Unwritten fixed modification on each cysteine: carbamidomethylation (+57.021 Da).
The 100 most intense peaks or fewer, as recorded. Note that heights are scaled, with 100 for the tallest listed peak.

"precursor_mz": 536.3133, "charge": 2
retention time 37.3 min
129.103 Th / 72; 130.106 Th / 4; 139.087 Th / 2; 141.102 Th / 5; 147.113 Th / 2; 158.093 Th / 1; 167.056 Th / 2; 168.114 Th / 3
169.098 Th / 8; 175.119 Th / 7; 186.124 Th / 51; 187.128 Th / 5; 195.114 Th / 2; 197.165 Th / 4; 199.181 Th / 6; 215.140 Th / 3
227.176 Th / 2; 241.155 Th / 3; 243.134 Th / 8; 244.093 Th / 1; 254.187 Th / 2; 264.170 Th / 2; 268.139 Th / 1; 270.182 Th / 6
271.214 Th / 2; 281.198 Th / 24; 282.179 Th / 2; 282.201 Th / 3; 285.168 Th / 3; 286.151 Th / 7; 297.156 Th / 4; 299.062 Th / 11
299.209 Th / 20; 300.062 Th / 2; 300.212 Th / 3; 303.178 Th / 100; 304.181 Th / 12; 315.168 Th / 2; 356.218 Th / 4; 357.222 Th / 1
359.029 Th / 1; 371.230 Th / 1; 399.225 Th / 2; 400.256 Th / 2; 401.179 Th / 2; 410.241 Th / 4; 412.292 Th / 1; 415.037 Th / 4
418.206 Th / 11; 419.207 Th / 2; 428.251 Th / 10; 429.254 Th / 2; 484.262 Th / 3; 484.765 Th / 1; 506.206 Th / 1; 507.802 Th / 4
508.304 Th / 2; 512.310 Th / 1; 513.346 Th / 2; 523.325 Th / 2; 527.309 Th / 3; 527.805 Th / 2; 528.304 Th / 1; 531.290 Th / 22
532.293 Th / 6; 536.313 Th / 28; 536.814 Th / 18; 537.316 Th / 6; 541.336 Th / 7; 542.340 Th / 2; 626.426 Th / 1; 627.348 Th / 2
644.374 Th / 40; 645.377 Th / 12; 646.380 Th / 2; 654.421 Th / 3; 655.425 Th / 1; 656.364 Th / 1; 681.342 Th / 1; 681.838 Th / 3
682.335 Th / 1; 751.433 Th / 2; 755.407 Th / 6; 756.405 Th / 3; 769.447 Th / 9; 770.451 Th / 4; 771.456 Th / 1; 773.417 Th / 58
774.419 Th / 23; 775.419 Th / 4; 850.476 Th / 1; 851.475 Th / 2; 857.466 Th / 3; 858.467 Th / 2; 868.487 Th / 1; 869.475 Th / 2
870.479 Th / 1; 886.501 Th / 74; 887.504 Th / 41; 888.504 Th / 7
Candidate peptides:
* GKLELLDQR, probability 99%
Modifications: none
Calculated mass: 1070.6084 Da
Explained intensity: 82%
Protein: Paraneoplastic antigen-like protein 5 (PNMA5, Q96PV4)
Neutral mass: 1070.612 Da
Order not shown by the fragments: none
What each peak is: 175.119 -> y1; 303.178 -> y2; 418.206 -> y3; 531.290 -> y4; 644.374 -> y5; 773.417 -> y6; 886.501 -> y7; 507.802 -> y8^2+; 186.124 -> b2; 299.209 -> b3; 428.251 -> b4; 541.336 -> b5; 654.421 -> b6; 769.447 -> b7; 158.093 -> y1-NH3; 285.168 -> y2-H2O; 286.151 -> y2-NH3; 401.179 -> y3-NH3; 627.348 -> y5-NH3; 755.407 -> y6-H2O; 868.487 -> y7-H2O; 869.475 -> y7-NH3; 168.114 -> b2-H2O; 169.098 -> b2-NH3; 281.198 -> b3-H2O; 282.179 -> b3-NH3; 410.241 -> b4-H2O; 523.325 -> b5-H2O; 751.433 -> b7-H2O; 271.214 -> a3; 400.256 -> a4; 626.426 -> a6; 527.309 -> precursor-H2O^2+; 536.313 -> precursor^2+; 199.181 -> int. LL-CO; 215.140 -> int. LE-CO; 227.176 -> int. LL; 243.134 -> int. LE; 244.093 -> int. DQ; 356.218 -> int. LEL; 371.230 -> int. KLE; 187.128 -> b2 M+1; 282.201 -> b3-H2O M+1; 300.212 -> b3 M+1; 304.181 -> y2 M+1; 357.222 -> int. LEL M+1; 419.207 -> y3 M+1; 429.254 -> b4 M+1; 508.304 -> y8^2+ M+1; 532.293 -> y4 M+1; 536.814 -> precursor^2+ M+1; 537.316 -> precursor^2+ M+2; 542.340 -> b5 M+1; 645.377 -> y5 M+1; 646.380 -> y5 M+2; 655.425 -> b6 M+1; 756.405 -> y6-H2O M+1; 770.451 -> b7 M+1; 771.456 -> b7 M+2; 774.419 -> y6 M+1; 775.419 -> y6 M+2; 870.479 -> y7-NH3 M+1; 887.504 -> y7 M+1; 888.504 -> y7 M+2

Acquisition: Material from Homo sapiens was analysed. The peptides result from digestion with trypsin. These are HCD spectra.